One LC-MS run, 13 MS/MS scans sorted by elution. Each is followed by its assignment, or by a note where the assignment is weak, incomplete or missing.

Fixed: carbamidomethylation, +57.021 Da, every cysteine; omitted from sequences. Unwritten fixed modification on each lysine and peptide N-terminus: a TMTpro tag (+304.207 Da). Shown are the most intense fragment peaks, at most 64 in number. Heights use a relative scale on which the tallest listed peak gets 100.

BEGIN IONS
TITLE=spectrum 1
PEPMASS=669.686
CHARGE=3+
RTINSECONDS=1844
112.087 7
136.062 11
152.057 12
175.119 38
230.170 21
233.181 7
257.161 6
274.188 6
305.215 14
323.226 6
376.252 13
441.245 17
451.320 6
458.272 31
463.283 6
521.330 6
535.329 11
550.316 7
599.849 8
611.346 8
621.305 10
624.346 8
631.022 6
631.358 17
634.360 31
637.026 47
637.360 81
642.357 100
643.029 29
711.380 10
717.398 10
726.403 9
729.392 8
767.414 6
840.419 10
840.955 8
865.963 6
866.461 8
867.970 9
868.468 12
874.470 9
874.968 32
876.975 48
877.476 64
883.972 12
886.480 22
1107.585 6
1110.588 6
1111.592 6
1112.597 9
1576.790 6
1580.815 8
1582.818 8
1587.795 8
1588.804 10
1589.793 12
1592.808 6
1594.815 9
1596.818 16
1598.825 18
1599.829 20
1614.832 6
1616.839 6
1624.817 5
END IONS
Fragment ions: 175.119 = y1 | 274.188 = y2 | 458.272 = y4 | 642.357 = y6 | 376.252 = b1 | 463.283 = b2 | 550.316 = b3 | 535.329 = b5(2+) | 599.849 = b6(2+) | 257.161 = y2-NH3 | 441.245 = y4-NH3 | 624.346 = y6-H2O | 711.380 = y7-H3PO4 | 840.419 = y8-H3PO4 | 767.414 = y12-H3PO4(2+) | 634.360 = b7-H3PO4(2+) | 726.403 = b9-H3PO4(2+) | 637.026 = precursor-H3PO4(3+) | 112.087 = imm R-NH3 | 305.215 = intact tag | 637.360 = precursor-H3PO4(3+) isotope
Best match: ASSSKES(ph)PSPSVR
Chance of being right: 99%
Modified residues: phosphorylation on S7; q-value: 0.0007; From protein: Coiled-coil and C2 domain-containing protein 1B (CC2D1B, Q5T0F9); Residues: 522-534; Species: Homo sapiens; Stretches of unproven order: S4-K5, P8-S9, P10-S11

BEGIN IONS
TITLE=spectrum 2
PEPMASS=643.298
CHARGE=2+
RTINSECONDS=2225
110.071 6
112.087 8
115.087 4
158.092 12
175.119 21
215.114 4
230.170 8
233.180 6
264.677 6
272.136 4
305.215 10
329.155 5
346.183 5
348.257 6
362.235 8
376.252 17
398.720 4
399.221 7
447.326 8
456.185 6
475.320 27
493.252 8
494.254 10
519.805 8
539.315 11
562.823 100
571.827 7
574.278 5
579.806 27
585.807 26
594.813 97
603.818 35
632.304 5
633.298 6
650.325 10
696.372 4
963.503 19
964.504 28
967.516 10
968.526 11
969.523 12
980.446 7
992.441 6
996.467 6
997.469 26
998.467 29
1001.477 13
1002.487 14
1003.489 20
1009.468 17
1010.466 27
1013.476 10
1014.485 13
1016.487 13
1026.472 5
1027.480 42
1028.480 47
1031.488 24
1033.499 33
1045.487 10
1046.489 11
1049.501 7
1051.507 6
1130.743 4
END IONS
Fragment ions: 175.119 = y1 | 346.183 = y4 | 493.252 = y5 | 376.252 = b1 | 539.315 = b2 | 158.092 = y1-NH3 | 215.114 = y2-NH3 | 272.136 = y3-NH3 | 329.155 = y4-NH3 | 348.257 = a1 | 112.087 = imm R-NH3 | 305.215 = intact tag
Best match: AYS(ph)SFGGGR
Chance of being right: 50%
Competing matches: AYSS(ph)FGGGR (confidence 40%)
The site of the modification is ambiguous.
From protein: Eukaryotic translation initiation factor 4H (EIF4H, Q15056); Residues: 11-19; Species: Homo sapiens

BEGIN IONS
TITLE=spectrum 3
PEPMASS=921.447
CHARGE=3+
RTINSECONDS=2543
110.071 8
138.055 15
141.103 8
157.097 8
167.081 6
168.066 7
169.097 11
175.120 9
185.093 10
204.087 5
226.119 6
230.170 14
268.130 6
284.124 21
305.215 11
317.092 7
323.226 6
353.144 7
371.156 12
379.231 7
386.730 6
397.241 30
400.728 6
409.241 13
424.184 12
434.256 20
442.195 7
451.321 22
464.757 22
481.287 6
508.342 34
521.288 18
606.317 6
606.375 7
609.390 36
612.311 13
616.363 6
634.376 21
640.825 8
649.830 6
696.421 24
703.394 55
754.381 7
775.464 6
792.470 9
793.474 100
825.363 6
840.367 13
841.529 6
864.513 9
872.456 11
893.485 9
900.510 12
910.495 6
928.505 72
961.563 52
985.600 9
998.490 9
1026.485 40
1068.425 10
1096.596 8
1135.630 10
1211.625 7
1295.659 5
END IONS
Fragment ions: 451.321 = y1 | 508.342 = y2 | 609.390 = y3 | 696.421 = y4 | 793.474 = y5 | 397.241 = y5(2+) | 864.513 = y6 | 961.563 = y7 | 481.287 = y7(2+) | 1135.630 = y9 | 1295.659 = y10 | 434.256 = b1 | 521.288 = b2 | 634.376 = b3 | 1026.485 = b6 | 775.464 = y5-H2O | 616.363 = b3-H2O | 703.394 = b4-H3PO4 | 928.505 = b6-H3PO4 | 1096.596 = b8-H3PO4 | 1211.625 = b9-H3PO4 | 606.375 = a3 | 998.490 = a6 | 141.103 = int(PA-CO) | 157.097 = int(SP-CO) | 167.081 = int(SP-H2O) | 169.097 = int(PA) | 185.093 = int(SP) | 226.119 = int(PQ) | 284.124 = int(PAD) | 371.156 = int(PADS) | 442.195 = int(PADSA) | 305.215 = intact tag
Best match: ESIS(ph)PQPADSACSSPAPSTGK
Chance of being right: 99%
Modified residues: phosphorylation on S4; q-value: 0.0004; From protein: Sentrin-specific protease 6 (SENP6, Q9GZR1); Residues: 349-369; Species: Homo sapiens; Stretches of unproven order: S4-Q6, P7-A11

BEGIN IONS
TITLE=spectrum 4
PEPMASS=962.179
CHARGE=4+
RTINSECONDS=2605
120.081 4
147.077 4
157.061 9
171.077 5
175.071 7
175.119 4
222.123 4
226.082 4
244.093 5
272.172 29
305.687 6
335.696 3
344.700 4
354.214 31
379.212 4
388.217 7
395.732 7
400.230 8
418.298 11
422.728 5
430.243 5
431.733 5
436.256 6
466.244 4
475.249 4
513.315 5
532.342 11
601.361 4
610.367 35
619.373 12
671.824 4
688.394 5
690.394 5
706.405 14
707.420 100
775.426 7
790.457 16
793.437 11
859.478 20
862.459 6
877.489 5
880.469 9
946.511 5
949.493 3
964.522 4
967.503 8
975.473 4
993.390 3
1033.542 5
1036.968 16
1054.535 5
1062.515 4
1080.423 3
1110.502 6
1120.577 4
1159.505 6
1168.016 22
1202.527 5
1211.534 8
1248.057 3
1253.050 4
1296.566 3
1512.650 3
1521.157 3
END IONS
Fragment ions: 175.119 = y1 | 272.172 = y2 | 400.230 = y3 | 513.315 = y4 | 610.367 = y5 | 305.687 = y5(2+) | 707.420 = y6 | 354.214 = y6(2+) | 975.473 = y8 | 418.298 = b1 | 532.342 = b2 | 619.373 = b3 | 706.405 = b4 | 793.437 = b5 | 880.469 = b6 | 967.503 = b7 | 1054.535 = b8 | 1036.968 = b17(2+) | 1110.502 = b18(2+) | 1168.016 = b19(2+) | 1211.534 = b20(2+) | 690.394 = y6-NH3 | 790.457 = y7-H3PO4 | 395.732 = y7-H3PO4(2+) | 877.489 = y8-H3PO4 | 964.522 = y9-H3PO4 | 601.361 = b3-H2O | 688.394 = b4-H2O | 775.426 = b5-H2O | 862.459 = b6-H2O | 949.493 = b7-H2O | 1159.505 = b19-NH3(2+) | 1202.527 = b20-H2O(2+) | 1253.050 = b21-H2O(2+) | 1296.566 = b22-H2O(2+) | 1521.157 = b27-H3PO4(2+) | 147.077 = int(SS-CO) | 157.061 = int(SS-H2O) | 175.071 = int(SS) | 226.082 = int(NE-H2O) | 244.093 = int(NE) | 436.256 = int(PPLQ) | 120.081 = imm F
Best match: LNSSSSSSSNSSNEREDFDSTSSSSST(ph)PPLQPR
Chance of being right: 95%
Modified residues: phosphorylation on T27; From protein: Cullin-4B (CUL4B, Q13620); Residues: 59-91; Species: Homo sapiens; Stretches of unproven order: S9-D17, T21-S25, S26-T27

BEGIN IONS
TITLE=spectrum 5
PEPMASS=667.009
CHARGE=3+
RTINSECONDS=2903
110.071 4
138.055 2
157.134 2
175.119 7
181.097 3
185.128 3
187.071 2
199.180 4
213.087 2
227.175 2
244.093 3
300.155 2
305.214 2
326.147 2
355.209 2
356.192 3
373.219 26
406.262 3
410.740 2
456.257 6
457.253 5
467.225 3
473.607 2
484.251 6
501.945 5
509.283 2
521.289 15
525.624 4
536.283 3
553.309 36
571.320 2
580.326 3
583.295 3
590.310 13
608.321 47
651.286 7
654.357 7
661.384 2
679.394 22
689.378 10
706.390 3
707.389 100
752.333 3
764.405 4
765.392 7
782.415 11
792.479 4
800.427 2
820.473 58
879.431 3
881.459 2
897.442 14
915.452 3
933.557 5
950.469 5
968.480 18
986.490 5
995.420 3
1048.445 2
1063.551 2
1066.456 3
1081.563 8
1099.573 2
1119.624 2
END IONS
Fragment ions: 175.119 = y1 | 373.219 = y3 | 651.286 = y5 | 326.147 = y5(2+) | 752.333 = y6 | 995.420 = y8 | 1066.456 = y9 | 406.262 = b1 | 521.289 = b2 | 608.321 = b3 | 707.389 = b4 | 820.473 = b5 | 933.557 = b6 | 1119.624 = b8 | 355.209 = y3-H2O | 356.192 = y3-NH3 | 456.257 = y4-H3PO4 | 553.309 = y5-H3PO4 | 654.357 = y6-H3PO4 | 782.415 = y7-H3PO4 | 897.442 = y8-H3PO4 | 968.480 = y9-H3PO4 | 1048.445 = y9-H2O | 1081.563 = y10-H3PO4 | 590.310 = b3-H2O | 689.378 = b4-H2O | 580.326 = a3 | 679.394 = a4 | 792.479 = a5 | 157.134 = int(IA-CO) | 185.128 = int(IA) | 187.071 = int(AD) | 199.180 = int(II-CO) | 227.175 = int(II) | 244.093 = int(DQ) | 300.155 = int(IAD) | 305.214 = intact tag
Best match: TDSVIIADQTPT(ph)PTR
Chance of being right: 99%
Modified residues: phosphorylation on T12; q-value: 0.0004; From protein: Cyclic AMP-dependent transcription factor ATF-7 (ATF7, P17544); Residues: 42-56; Species: Homo sapiens; Stretches of unproven order: P11-T12, P13-T14

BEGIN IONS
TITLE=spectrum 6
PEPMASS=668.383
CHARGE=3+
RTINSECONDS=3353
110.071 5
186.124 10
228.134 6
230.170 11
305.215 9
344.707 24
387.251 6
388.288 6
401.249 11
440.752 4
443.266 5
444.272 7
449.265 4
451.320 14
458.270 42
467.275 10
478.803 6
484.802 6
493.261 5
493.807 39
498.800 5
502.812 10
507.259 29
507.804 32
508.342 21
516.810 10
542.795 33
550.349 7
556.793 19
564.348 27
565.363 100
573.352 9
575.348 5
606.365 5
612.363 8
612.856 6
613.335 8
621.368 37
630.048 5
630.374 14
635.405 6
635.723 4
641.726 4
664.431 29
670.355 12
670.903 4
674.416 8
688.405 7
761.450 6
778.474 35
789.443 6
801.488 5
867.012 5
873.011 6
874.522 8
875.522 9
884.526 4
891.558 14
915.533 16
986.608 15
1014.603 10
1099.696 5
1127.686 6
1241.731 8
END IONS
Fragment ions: 451.320 = y1 | 508.342 = y2 | 565.363 = y3 | 664.431 = y4 | 778.474 = y5 | 891.558 = y6 | 507.259 = b6(2+) | 556.793 = b7(2+) | 613.335 = b8(2+) | 670.355 = b9(2+) | 761.450 = y5-NH3 | 688.405 = b4-H3PO4 | 344.707 = b4-H3PO4(2+) | 801.488 = b5-H3PO4 | 401.249 = b5-H3PO4(2+) | 915.533 = b6-H3PO4 | 458.270 = b6-H3PO4(2+) | 1014.603 = b7-H3PO4 | 507.804 = b7-H3PO4(2+) | 1127.686 = b8-H3PO4 | 564.348 = b8-H3PO4(2+) | 1241.731 = b9-H3PO4 | 621.368 = b9-H3PO4(2+) | 670.903 = b10-H3PO4(2+) | 635.723 = precursor-H3PO4(3+) | 228.134 = int(LN) | 305.215 = intact tag
Best match: RASS(ph)LNVLNVGGK
Chance of being right: 80%
Competing matches: RAS(ph)SLNVLNVGGK (confidence 20%)
The site of the modification is ambiguous.

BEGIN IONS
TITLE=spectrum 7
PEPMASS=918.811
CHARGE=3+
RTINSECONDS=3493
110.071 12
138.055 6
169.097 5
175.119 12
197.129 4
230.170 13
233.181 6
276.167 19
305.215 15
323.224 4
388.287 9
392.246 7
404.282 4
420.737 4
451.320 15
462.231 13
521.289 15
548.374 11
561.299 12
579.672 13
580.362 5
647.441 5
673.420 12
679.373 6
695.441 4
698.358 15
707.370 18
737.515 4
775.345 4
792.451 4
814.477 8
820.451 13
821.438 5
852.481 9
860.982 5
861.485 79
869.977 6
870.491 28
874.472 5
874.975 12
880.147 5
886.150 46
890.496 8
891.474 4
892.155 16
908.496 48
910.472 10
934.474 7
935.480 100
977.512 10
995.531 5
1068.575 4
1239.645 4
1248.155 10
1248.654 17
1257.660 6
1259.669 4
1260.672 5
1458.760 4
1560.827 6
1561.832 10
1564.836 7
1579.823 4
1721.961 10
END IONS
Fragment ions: 175.119 = y1 | 276.167 = y2 | 462.231 = y4 | 561.299 = y5 | 698.358 = y6 | 908.496 = y8 | 910.472 = y13(2+) | 392.246 = b1 | 521.289 = b2 | 707.370 = b3 | 820.451 = b4 | 935.480 = b5 | 891.474 = y8-NH3 | 977.512 = y9-H3PO4 | 1721.961 = y13-H3PO4 | 861.485 = y13-H3PO4(2+) | 1068.575 = y16-H3PO4(2+) | 874.975 = b10-H3PO4(2+) | 679.373 = a3 | 886.150 = precursor-H3PO4(3+) | 110.071 = imm H | 305.215 = intact tag
Best match: SEWLDPSQKS(ph)PLHVGETR
Chance of being right: 60%
Competing matches: SEWLDPS(ph)QKSPLHVGETR (confidence 40%)
The site of the modification is ambiguous.
From protein: Transcription intermediary factor 1-alpha (TRIM24, O15164); Residues: 802-819; Species: Homo sapiens

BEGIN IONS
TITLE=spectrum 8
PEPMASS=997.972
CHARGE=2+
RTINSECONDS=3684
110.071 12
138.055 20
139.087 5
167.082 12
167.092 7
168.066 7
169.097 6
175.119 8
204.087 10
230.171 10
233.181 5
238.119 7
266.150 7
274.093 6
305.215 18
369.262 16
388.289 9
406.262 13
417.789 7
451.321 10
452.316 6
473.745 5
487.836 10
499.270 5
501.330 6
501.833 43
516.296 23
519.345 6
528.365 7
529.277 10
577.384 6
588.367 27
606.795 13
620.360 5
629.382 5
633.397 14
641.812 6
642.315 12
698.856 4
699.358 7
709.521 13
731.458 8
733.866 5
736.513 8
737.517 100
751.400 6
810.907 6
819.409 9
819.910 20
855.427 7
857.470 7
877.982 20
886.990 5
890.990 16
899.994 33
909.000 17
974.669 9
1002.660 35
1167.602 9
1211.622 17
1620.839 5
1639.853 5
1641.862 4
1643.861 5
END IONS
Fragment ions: 175.119 = y1 | 516.296 = y4 | 629.382 = y5 | 857.470 = y7 | 406.262 = b1 | 519.345 = b2 | 499.270 = y4-NH3 | 1211.622 = y11-H3PO4 | 588.367 = b3-H3PO4 | 305.215 = intact tag
Best match: TIS(ph)PSTS(ph)NNIPLMR
Chance of being right: 35%
Competing matches: TIS(ph)PS(ph)TSNNIPLMR (confidence 35%); TIS(ph)PST(ph)SNNIPLMR (confidence 15%)
The site of the modification is ambiguous.

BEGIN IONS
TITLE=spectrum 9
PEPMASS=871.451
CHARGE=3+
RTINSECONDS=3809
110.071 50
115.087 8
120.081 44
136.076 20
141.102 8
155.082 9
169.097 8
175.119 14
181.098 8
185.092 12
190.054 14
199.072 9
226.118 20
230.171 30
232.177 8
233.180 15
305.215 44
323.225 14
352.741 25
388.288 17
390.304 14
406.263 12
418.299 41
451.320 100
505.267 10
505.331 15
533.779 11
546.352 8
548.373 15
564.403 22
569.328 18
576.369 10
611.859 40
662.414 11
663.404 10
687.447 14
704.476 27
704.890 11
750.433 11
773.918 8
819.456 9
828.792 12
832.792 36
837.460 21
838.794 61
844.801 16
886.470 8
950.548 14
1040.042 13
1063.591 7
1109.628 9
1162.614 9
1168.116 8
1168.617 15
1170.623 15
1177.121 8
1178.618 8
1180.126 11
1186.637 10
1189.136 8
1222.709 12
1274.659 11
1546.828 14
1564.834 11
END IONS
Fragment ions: 451.320 = y1 | 704.476 = y3 | 352.741 = y3(2+) | 1109.628 = y6 | 1222.709 = y7 | 611.859 = y7(2+) | 704.890 = y9(2+) | 418.299 = b1 | 505.331 = b2 | 576.369 = b3 | 663.404 = b4 | 750.433 = b5 | 837.460 = b6 | 950.548 = b7 | 687.447 = y3-NH3 | 1564.834 = y11-H3PO4 | 819.456 = b6-H2O | 390.304 = a1 | 548.373 = a3 | 838.794 = precursor-H3PO4(3+) | 120.081 = imm F | 305.215 = intact tag
Best match: LSASSSISS(ph)ADLFEEPRK
Chance of being right: 60%
Competing matches: LSASSSIS(ph)SADLFEEPRK (confidence 35%)
The site of the modification is ambiguous.
From protein: ADP-ribosylation factor GTPase-activating protein 3 (ARFGAP3, Q9NP61); Residues: 450-467; Species: Homo sapiens

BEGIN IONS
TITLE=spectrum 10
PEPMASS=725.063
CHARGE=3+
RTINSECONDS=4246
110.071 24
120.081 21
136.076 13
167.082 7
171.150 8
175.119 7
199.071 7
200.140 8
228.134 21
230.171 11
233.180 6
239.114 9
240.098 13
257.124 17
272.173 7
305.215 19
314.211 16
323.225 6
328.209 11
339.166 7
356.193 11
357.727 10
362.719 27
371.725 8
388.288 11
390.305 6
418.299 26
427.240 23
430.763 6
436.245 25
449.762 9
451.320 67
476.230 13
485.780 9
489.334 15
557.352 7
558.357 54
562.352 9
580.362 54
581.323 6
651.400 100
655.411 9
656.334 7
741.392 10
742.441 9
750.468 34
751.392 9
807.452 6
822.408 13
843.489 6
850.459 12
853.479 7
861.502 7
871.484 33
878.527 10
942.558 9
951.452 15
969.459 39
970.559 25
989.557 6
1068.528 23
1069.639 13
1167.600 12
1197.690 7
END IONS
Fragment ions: 451.320 = y1 | 580.362 = y2 | 651.400 = y3 | 750.468 = y4 | 878.527 = y5 | 418.299 = b1 | 489.334 = b2 | 656.334 = b3 | 969.459 = b6 | 1068.528 = b7 | 1167.600 = b8 | 562.352 = y2-H2O | 861.502 = y5-NH3 | 430.763 = y5-H2O(2+) | 989.557 = y6-NH3 | 558.357 = b3-H3PO4 | 655.411 = b4-H3PO4 | 742.441 = b5-H3PO4 | 822.408 = b5-H2O | 871.484 = b6-H3PO4 | 951.452 = b6-H2O | 970.559 = b7-H3PO4 | 1197.690 = b9-H3PO4 | 390.305 = a1 | 200.140 = int(VQ-CO) | 228.134 = int(VQ) | 257.124 = int(QQ) | 356.193 = int(VQQ) | 305.215 = intact tag
Best match: LAS(ph)PSEVVQQVAEK
Chance of being right: 99%
Modified residues: phosphorylation on S3; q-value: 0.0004; From protein: Transcription factor HIVEP2 (HIVEP2, P31629); Residues: 69-82; Species: Homo sapiens; Stretches of unproven order: P4-E6

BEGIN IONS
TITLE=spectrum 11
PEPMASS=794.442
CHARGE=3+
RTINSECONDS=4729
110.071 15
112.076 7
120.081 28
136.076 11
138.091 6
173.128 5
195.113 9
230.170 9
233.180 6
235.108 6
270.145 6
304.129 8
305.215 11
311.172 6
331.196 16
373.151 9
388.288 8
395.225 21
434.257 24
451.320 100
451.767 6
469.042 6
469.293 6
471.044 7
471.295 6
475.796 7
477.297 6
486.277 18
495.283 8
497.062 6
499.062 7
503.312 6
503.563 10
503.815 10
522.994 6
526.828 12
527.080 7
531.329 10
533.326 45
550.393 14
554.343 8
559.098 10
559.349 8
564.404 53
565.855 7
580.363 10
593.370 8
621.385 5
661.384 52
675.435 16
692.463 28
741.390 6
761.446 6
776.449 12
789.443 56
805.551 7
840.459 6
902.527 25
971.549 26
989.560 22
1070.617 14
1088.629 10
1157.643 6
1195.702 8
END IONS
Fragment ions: 451.320 = y1 | 564.404 = y2 | 692.463 = y3 | 805.551 = y4 | 434.257 = b1 | 533.326 = b2 | 661.384 = b3 | 789.443 = b4 | 902.527 = b5 | 989.560 = b6 | 1088.629 = b7 | 675.435 = y3-NH3 | 1195.702 = y8-H3PO4 | 971.549 = b6-H2O | 1070.617 = b7-H2O | 1157.643 = b8-H2O | 761.446 = a4 | 235.108 = int(SF) | 120.081 = imm F | 305.215 = intact tag
Best match: EVQQLSVSFS(ph)SLQIK
Chance of being right: 45%
Competing matches: EVQQLSVSFSS(ph)LQIK (confidence 40%); EVQQLSVS(ph)FSSLQIK (confidence 15%)
The site of the modification is ambiguous.
From protein: Hepatitis A virus cellular receptor 1 (HAVCR1, Q96D42); Residues: 324-338; Species: Homo sapiens

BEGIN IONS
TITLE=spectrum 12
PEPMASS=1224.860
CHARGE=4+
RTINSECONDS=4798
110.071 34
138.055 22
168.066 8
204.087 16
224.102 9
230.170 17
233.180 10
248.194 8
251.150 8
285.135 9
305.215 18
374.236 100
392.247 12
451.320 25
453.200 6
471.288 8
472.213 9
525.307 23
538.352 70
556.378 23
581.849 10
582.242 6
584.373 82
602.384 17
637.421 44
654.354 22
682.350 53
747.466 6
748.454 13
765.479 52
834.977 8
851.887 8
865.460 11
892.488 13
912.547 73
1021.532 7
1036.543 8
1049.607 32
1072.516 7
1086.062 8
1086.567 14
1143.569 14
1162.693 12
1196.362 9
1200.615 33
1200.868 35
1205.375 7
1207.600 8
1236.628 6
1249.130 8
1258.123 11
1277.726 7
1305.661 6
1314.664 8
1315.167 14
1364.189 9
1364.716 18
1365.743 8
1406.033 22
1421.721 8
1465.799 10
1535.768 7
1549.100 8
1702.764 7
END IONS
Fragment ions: 451.320 = y1 | 538.352 = y2 | 637.421 = y3 | 765.479 = y4 | 912.547 = y5 | 1049.607 = y6 | 525.307 = y6(2+) | 1162.693 = y7 | 581.849 = y7(2+) | 1277.726 = y8 | 1465.799 = y10 | 865.460 = y12(2+) | 1036.543 = y15(2+) | 1086.062 = y16(2+) | 472.213 = b1 | 682.350 = b3 | 747.466 = y4-H2O | 748.454 = y4-NH3 | 374.236 = y4-H2O(2+) | 471.288 = b2-H3PO4 | 584.373 = b3-H3PO4 | 834.977 = b10-H3PO4(2+) | 892.488 = b11-H3PO4(2+) | 1021.532 = b13-H3PO4(2+) | 1143.569 = b15-H3PO4(2+) | 1207.600 = b16-H3PO4(2+) | 1258.123 = b17-H3PO4(2+) | 1364.189 = b19-H3PO4(2+) | 654.354 = a3 | 251.150 = int(LH) | 285.135 = int(HF) | 453.200 = int(PPEE) | 582.242 = int(PPEEE) | 110.071 = imm H | 305.215 = intact tag | 1086.567 = y16(2+) isotope
Best match: S(ph)PLPPEEEAKDEEEDQTLVNLDTYTSDLHFQVSK
Chance of being right: 99%
Modified residues: phosphorylation on S1; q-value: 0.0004; From protein: Heterogeneous nuclear ribonucleoprotein U-like protein 2 (HNRNPUL2, Q1KMD3); Residues: 228-261; Species: Homo sapiens; Stretches of unproven order: P2-L3, P4-L18, N20-D22, T23-Y24, T25-S26

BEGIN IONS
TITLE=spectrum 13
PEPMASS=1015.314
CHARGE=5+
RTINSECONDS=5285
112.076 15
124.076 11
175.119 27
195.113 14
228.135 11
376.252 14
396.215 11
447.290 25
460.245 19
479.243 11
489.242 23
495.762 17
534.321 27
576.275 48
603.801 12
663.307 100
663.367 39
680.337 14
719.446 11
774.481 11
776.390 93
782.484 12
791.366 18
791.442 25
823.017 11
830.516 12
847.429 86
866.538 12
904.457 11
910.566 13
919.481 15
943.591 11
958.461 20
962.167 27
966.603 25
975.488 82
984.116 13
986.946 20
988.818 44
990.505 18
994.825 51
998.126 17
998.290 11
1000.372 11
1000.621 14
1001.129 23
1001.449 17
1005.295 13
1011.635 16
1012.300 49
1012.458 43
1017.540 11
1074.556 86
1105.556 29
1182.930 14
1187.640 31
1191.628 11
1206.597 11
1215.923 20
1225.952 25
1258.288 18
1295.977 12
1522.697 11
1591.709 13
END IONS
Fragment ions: 175.119 = y1 | 489.242 = y4 | 576.275 = y5 | 663.307 = y6 | 776.390 = y7 | 847.429 = y8 | 975.488 = y9 | 1074.556 = y10 | 1187.640 = y11 | 376.252 = b1 | 447.290 = b2 | 534.321 = b3 | 663.367 = b4 | 919.481 = b6 | 1105.556 = b8 | 1206.597 = b9 | 1522.697 = b13 | 994.825 = b20(3+) | 1258.288 = b27(3+) | 1295.977 = b28(3+) | 958.461 = y9-NH3 | 479.243 = y9-H2O(2+) | 1591.709 = b14-H3PO4 | 195.113 = int(PP) | 228.135 = int(VQ) | 774.481 = int(KPPF)
Best match: AASEQQADTSGGDS(ph)PKDESKPPFSYAQLIVQAISSAQDR
Chance of being right: 70%
Competing matches: AASEQQADTSGGDSPKDESKPPFS(ph)YAQLIVQAISSAQDR (confidence 15%); AASEQQADTSGGDSPKDES(ph)KPPFSYAQLIVQAISSAQDR (confidence 10%)
The site of the modification is ambiguous.
From protein: Forkhead box protein K1 (FOXK1, P85037); Residues: 286-324; Species: Homo sapiens

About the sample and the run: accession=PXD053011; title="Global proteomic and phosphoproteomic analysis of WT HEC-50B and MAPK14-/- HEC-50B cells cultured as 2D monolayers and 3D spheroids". The sample under study is from Homo sapiens. The sample: strain: HEC-50B; material: cells; time: 12 days culture; extract: phosphopeptides (Fe-NTA enrichment); mixed conditions: wild type and MAPK14 knockout, 2D monolayer and 3D spheroid; fraction: 2. Protein digestion was performed with trypsin. Fragmentation by HCD; spectra measured on Orbitrap Exploris 480.